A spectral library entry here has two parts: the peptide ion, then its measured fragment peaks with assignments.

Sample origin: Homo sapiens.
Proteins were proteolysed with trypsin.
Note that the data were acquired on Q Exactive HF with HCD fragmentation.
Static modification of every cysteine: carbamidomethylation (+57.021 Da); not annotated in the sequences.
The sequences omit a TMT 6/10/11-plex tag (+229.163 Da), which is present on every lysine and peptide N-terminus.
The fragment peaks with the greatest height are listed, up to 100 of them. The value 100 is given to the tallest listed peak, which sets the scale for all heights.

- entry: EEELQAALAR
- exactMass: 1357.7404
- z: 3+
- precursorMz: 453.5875
      m/z      Int.     label
 110.0716      3.54
 112.0872      2.81 immonium R-NH3
 114.0665      5.47
 115.0869      5.75 int AA-CO
 116.0709      3.99
 116.1257      1.78
 120.0809      2.92
 120.0950      2.35
 136.0758      2.81
 143.0815      2.27    int AA
 154.0975      2.63
 155.0814      2.75
 157.1336      8.03 int AL-CO
 158.0924     11.13    y1-NH3
 159.0918      3.01
 161.0920      4.30
 172.0968      1.76
 172.1080      1.61 int QA-CO
 173.1496      1.29
 175.1190     31.98        y1
 176.1661      1.80
 182.0924      2.01
 183.0764      1.42
 184.0968      3.27
 185.1278     12.31    int AL
 186.1236      2.33
 187.1077      1.35
 197.1283      2.36
 200.1031      2.06    int QA
 211.1441      2.45
 229.1295     14.37    y2-NH3
 230.1701     13.89   tag ion
 230.1765      7.98
 242.1498      1.55    int LQ
 246.1560     12.08        y2
 247.2030     11.98
 253.1294      1.85
 254.1134      1.34
 256.1654      7.96   int AAL
 271.1398      2.91   int QAA
 273.2185      4.62
 282.6452      1.82
 287.1914      3.18
 298.6230      1.32
 299.1978      2.25
 301.2054      3.21
 301.2141      2.00
 306.1847      4.63
 316.2248      6.40
 327.2021      1.62  int AALA
 331.2175      7.35        a1
 339.2025      2.82
 342.2135      5.67    y3-NH3
 344.2195      7.03
 359.2124     20.51        b1
 359.2397     12.78        y3
 364.1780      1.99
 367.1975      2.32
 372.2805      4.02
 376.2757      5.26
 386.6870      1.48
 395.6931      3.59
 397.2796      1.39
 398.1386      2.26
 400.2756      7.24
 413.2502      2.47    y4-NH3
 416.2334      1.84
 430.2772     25.88        y4
 432.2476      6.33
 460.2603     15.33        a2
 470.2448      2.15    b2-H2O
 475.2908      1.83
 484.2880      2.31    y5-NH3
 487.2527      1.51
 488.2552     49.29        b2
 489.3593      2.06
 501.2544      2.12
 501.3141     42.41        y5
 503.2856     12.00
 559.2974      1.67
 564.3134      1.30
 589.3032     37.21        a3
 599.2877      4.05    b3-H2O
 604.3344      8.05
 611.3625      2.18
 612.3460     15.09    y6-NH3
 616.2936      3.46
 617.2979    100.00        b3
 629.3727     12.96        y6
 630.2963      1.63
 632.3295     34.06
 684.3767      3.75
 702.3876      6.76        a4
 712.3713      2.05    b4-H2O
 717.4194      1.79
 730.3817     14.55        b4
 745.4135      3.44
 747.4075      3.68
 830.4453      1.28        a5
 858.4392      3.74        b5
//
Confidence: firm, 99%

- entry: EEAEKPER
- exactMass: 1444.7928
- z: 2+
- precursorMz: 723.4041
      m/z      Int.     label
 112.0872      8.52 immonium R-NH3
 116.0708      4.16
 143.1833      2.99
 155.1260      4.98
 156.1231      8.13
 157.1083      3.91    y1-H2O
 157.1326      4.21
 158.0925      6.70    y1-NH3
 158.1297      4.14
 158.1360      7.77
 159.1330      9.66
 173.1497      8.36
 175.1189     63.12        y1
 175.1562      5.69
 176.1597      9.27
 186.1528      5.25
 188.1596     10.10
 199.1076      3.26
 227.1024      4.38
 229.1667      3.75
 230.1702    100.00   tag ion
 248.1806      3.08
 313.2436      4.99
 331.2177     22.41        a1
 341.1814      3.00
 359.2125     32.82        b1
 379.7398      6.29      y4++
 384.1876      8.00    y3-NH3
 401.2142     27.24        y3
 455.3175      3.69
 460.2602     11.52        a2
 479.7793      7.98      y6++
 487.3080      5.31
 488.2552     31.95        b2
 509.3023      8.56
 523.2999     14.34      b5++
 531.2975      4.33        a3
 544.3009      6.94      y7++
 558.3459      5.05   int AEK
 559.2923     18.18        b3
 584.3615      3.61   int EKP
 602.3713      3.01
 608.8221      3.03
 622.3506      7.84
 636.3496     10.13      b7++
 637.3322      4.90
 644.3409      4.49
 644.8398      5.56
 644.8622      5.30
 645.3535     25.39
 659.3571      3.79
 660.3397      9.91        a4
 687.3873      4.76  int EAEK
 688.3348     36.22        b4
 693.3871     31.82
 698.4392      5.65
 705.3614     13.54
 706.3777      5.55
 714.3979      4.80   p-H2O++
 714.8904     34.63   p-NH3++
 741.4443      9.76    y4-NH3
 758.4717     35.39        y4
 784.4395      2.98
 816.4286      6.34
 860.4718      3.82
 870.4475      3.24
 873.4508      3.02
 887.4665     13.80
 887.5148      4.44        y5
 888.4671     21.05
 890.4761     14.41
 898.5189      3.20
 913.4830      3.65
 941.5256      3.25    y6-NH3
 958.5518     25.80        y6
1017.5978      5.66        a5
1045.5931     13.36        b5
1069.5840      3.63    y7-H2O
1070.5630      4.99    y7-NH3
1087.5947     22.71        y7
1113.5601      4.48
1114.5665      7.03
1116.5719      4.55
1131.5758      4.24
1132.5750      4.41
1134.5836      4.23
1135.5732      5.04
1216.6364     15.57
1227.6412      3.50
1228.6405      8.34
1230.6534      4.97
1243.6948      5.50
1253.6252      3.15
1254.6215      4.01
1270.6477     18.15
1271.6415     22.35
1273.6559     18.98
1287.6736     48.35
1288.6726     86.33
1290.6832     55.63
//
Confidence: firm, 99%

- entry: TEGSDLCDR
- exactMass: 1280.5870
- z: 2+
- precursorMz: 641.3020
      m/z      Int.     label
 112.0872     10.16 immonium R-NH3
 113.0711      1.96
 115.0869      3.53
 116.0166      1.88
 116.0708      9.88
 133.0430     16.38 immonium C(cam)
 157.1084      2.12    y1-H2O
 158.0559      4.28
 158.0924     14.84    y1-NH3
 173.1495      7.54
 175.1189     86.96        y1
 175.1562      2.26
 176.1595      5.74
 179.8321      1.52
 185.0557      3.03
 185.1272      2.31
 186.1530      4.95
 188.1596      5.38
 201.1234      2.00
 208.3481      9.07
 212.1026      1.59
 230.0592      3.08
 230.1135      2.28
 230.1702     39.33   tag ion
 230.1762      1.95
 231.0974      1.99
 238.0820      1.98
 242.0769      2.51 int GSD-H2O
 248.0696      1.76 int CD-CO
 248.1806      1.89
 255.1085      3.62
 256.0926      1.71
 257.0952      2.22
 259.1968      2.09
 260.0878      1.61   int GSD
 273.1192      9.42    y2-NH3
 276.0648      7.56    int CD
 287.1915      5.69
 290.1458      7.27        y2
 293.0911      1.57
 298.1392      2.34
 303.2227      9.66        a1
 325.1138      1.48
 331.2174     13.84        b1
 337.2089      1.73
 342.1406      1.45
 345.1760      1.73
 371.1196      4.86
 373.1718      1.71  int GSDL
 389.1301      2.90  int EGSD
 389.1488      2.50   int DLC
 390.1441      1.99
 394.2300      1.71
 415.1393      3.05
 416.1229      1.91
 432.2653      7.33        a2
 433.1500     14.15    y3-NH3
 450.1769      5.01        y3
 460.2600     13.04        b2
 472.2511      3.81
 484.2039      1.51
 516.1842      1.48
 517.2819      7.62        b3
 546.2338      5.01    y4-NH3
 563.2606     63.96        y4
 576.3190      3.52        a4
 586.3036      2.90    b4-H2O
 595.7961      1.44
 598.3549      7.08
 604.3138      9.58        b4
 619.2881      1.75
 621.3407      3.22
 624.3338      1.86
 632.2957      5.12   p-H2O++
 647.3558      6.81
 661.2607      2.18    y5-NH3
 675.3140      2.68
 678.2872      2.97        y5
 701.3299      5.12    b5-H2O
 718.3371      2.80
 719.3406    100.00        b5
 765.3181      1.64        y6
 804.4297      3.24        a6
 805.3118      1.93    y7-NH3
 822.3405     20.28        y7
 832.4239     14.64        b6
 901.4478      1.74
 933.3706      2.73    y8-H2O
 951.3849      8.82        y8
 964.4600      3.72        a7
 992.4520      3.64        b7
1052.4298      7.63
1091.4427      1.96
1106.4427      5.99
1107.4895      5.81        b8
1109.4547      5.74
1123.4685     12.60
1124.4668     18.49
1126.4764     10.60
1127.4752     19.03
//
Confidence: firm, 99%

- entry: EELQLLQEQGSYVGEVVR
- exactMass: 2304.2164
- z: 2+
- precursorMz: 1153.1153
      m/z      Int.     label
 116.0709      3.73
 124.0871      4.22
 136.0757     13.96 immonium Y
 138.0551      5.77
 142.0975      3.91
 157.1084      2.33    y1-H2O
 158.0924      7.56    y1-NH3
 171.1492      4.21 int VV-CO
 173.1496      6.53
 175.1189     37.75        y1
 176.1596      2.82
 185.1273      2.53
 186.0872      3.48    int QG
 186.1528      6.55
 187.0713      4.19    int GE
 188.1598      5.07
 197.1286      2.62
 199.1441      2.90    int VV
 214.1550      3.13 int LQ-CO
 229.1669      2.38
 230.1703     52.53   tag ion
 230.1765      9.86
 240.0975      5.93 int QE-H2O
 241.0819      3.47
 242.1498      9.87    int LQ
 255.1086      2.79
 257.1608      5.95    y2-NH3
 258.1086      6.38    int QE
 272.1239      3.03
 274.1874      4.58        y2
 286.1396     11.48   int VGE
 290.1139      2.66
 331.2175     26.31        a1
 353.1817      3.23 int ELQ-H2O
 355.2339      3.68   int LQL
 357.2131      2.47
 359.2122     44.55        b1
 368.1562      3.03
 369.1406      3.28
 371.1927      5.03   int ELQ
 373.2560     15.22        y3
 376.2754      4.88
 385.2079      3.89  int VGEV
 407.1926      3.34  int GSYV
 426.1620      2.49
 435.1873      2.77
 460.2602     31.57        a2
 466.2667      2.62
 488.2553     86.60        b2
 495.1832      5.33
 502.2986      3.44        y4
 505.3183      2.31
 542.2935      2.62    y5-NH3
 559.3198     11.08        y5
 573.3452     16.93        a3
 600.3563      2.35
 601.3397     56.77        b3
 618.3663     16.93
 658.3887      4.58        y6
 699.3765      2.87
 701.4029     22.26        a4
 711.3870      3.05    b4-H2O
 729.3979    100.00        b4
 814.4860      6.26        a5
 821.4511      4.85        y7
 842.4819     49.44        b5
 908.4843      3.58        y8
 927.5714      3.48        a6
 955.5667     20.94        b6
 965.5051     12.75        y9
 972.5943      5.12
1075.5515      2.63   y10-H2O
1076.5413      7.30   y10-NH3
1083.6268      8.64        b7
1093.5636     14.36       y10
1145.1052      4.73
1204.5946      3.88   y11-H2O
1212.6674      5.37        b8
1222.6069     13.00       y11
1332.6584      3.66   y12-H2O
1333.6405      8.18   y12-NH3
1350.6660     13.02       y12
1351.6671     14.87   y12 13C
1463.7482     17.76       y13
1464.7498     18.46   y13 13C
1576.8318      9.79       y14
1577.8361     14.79   y14 13C
1630.8280      2.43   b12-NH3
1687.8733      3.40   y15-NH3
1688.8695      4.00 y15-NH3 13C
1704.8950      3.71       y15
1705.8936      7.15   y15 13C
1817.9760      3.89       y16
1818.9768      8.06   y16 13C
1947.0210      2.83       y17
1948.0239      5.27   y17 13C
2134.0879      3.50
2147.0950      2.54
2148.1079      4.85
2151.1099      8.13
//
Confidence: firm, 99%

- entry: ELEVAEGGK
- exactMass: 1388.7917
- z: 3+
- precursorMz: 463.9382
      m/z      Int.     label
 115.0504      2.26    int GG
 120.0810      1.45
 136.0758      1.96
 141.0659      2.62
 143.1179      1.49 int VA-CO
 150.3318      1.05
 155.0815      3.06
 157.1254      2.66
 169.0608      6.47
 171.1128      1.42    int VA
 173.0921      6.95 int AE-CO
 173.1495      1.53
 176.1597      1.23
 183.1129      1.10
 184.0604      2.10
 186.1529      1.45
 188.6415      2.59      y1++
 198.0875      1.23
 201.0869      5.99    int AE
 217.1522      6.71      y2++
 230.1702     26.39   tag ion
 230.1763      1.93
 245.6630      1.15      y3++
 313.2431      1.14
 331.2176      5.88        a1
 358.2083      1.36
 359.2125     28.05        b1
 361.0249      1.40
 376.2755     23.32        y1
 433.2970     20.02        y2
 444.3016      6.87        a2
 471.2937      1.00
 471.3127      1.31
 472.2966     28.17        b2
 489.3149      1.54
 490.3185     50.34        y3
 573.3445     18.07        a3
 600.3349      3.70
 601.3389    100.00        b3
 619.3610     12.22        y4
 654.4018      2.33
 672.4129      8.23        a4
 682.3954      1.38    b4-H2O
 690.3977      3.47        y5
 700.4075     30.86        b4
 743.4492      1.05        a5
 771.4445      8.80        b5
//
Confidence: firm, 99%

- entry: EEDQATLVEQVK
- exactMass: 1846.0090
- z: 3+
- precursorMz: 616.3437
      m/z      Int.     label
 110.0715      4.53
 120.0809     63.13
 136.0756     18.91
 155.0814      6.46
 158.0923      5.94
 163.0865     25.02
 165.0691      4.69
 166.0862     16.83
 169.1335      2.66
 173.0556      2.66
 173.1496      3.23
 175.1189     19.87
 183.0764      4.93
 183.1127     10.88
 185.1648      6.07 int LV-CO
 187.1440      5.78 int TL-CO
 191.0814     19.40
 195.0764      3.31
 200.1392      2.95
 201.1232      7.67 int VE-CO
 212.1028      6.40
 213.1594      3.25    int LV
 215.1389      4.71    int TL
 219.1490     15.11
 229.1182      7.56    int VE
 230.1702     39.45   tag ion
 230.1763      4.96
 240.0976     13.09 int EQ-H2O
 241.0818      6.01
 245.1237      2.79
 245.1285      3.82
 247.1438      4.25
 248.1805      3.12
 258.1083      7.33    int EQ
 262.1507      7.52
 266.1132      4.07
 272.1714      4.29
 276.1011      3.92
 290.1500      3.92
 293.1994      7.44
 294.1443      3.02
 331.2169      2.87        a1
 359.2121     12.34        b1
 359.2493      2.63    y1-NH3
 366.1739      8.08
 375.2717      3.63
 376.2754    100.00        y1
 384.2963      3.85
 392.1928      3.30
 401.6925      5.90
 409.2191     14.01
 416.6874      3.12
 422.1851      2.68
 425.6922      7.39
 429.2132      3.53
 434.6976      5.61
 443.2109     12.46
 452.2163      6.11
 474.3406      2.91
 475.3438     50.05        y2
 485.7554      6.76
 488.2552     14.70        b2
 505.3188      2.60
 520.2513      4.71
 538.2617     16.94
 569.3408     11.21
 585.2706      5.47    b3-H2O
 585.3928      3.50    y3-H2O
 586.3755     14.89    y3-NH3
 603.2820     72.56        b3
 603.4024     25.49        y3
 620.3085     20.29
 649.2918      3.09
 667.3042     18.55
 697.4084      3.78
 703.3443      5.73        a4
 714.3137      2.71    b4-NH3
 714.4346      9.30    y4-H2O
 731.3402     59.81        b4
 732.4446     34.91        y4
 774.3828      8.99        a5
 777.3517      8.01
 778.3351     15.41
 793.3466      3.43
 795.3621     21.95
 802.3775     43.38        b5
 831.5132     12.02        y5
 851.3758      3.78
 859.3976     13.93
 861.3735      2.68
 875.4298      7.15        a6
 878.3994     35.94
 884.4130      3.05
 885.4144     76.95    b6-H2O
 903.4249     47.95        b6
 942.3991      3.94
 977.4680      9.61
 988.5161      3.13        a7
 998.4989      7.57    b7-H2O
1016.5093     13.22        b7
//
Confidence: firm, 99%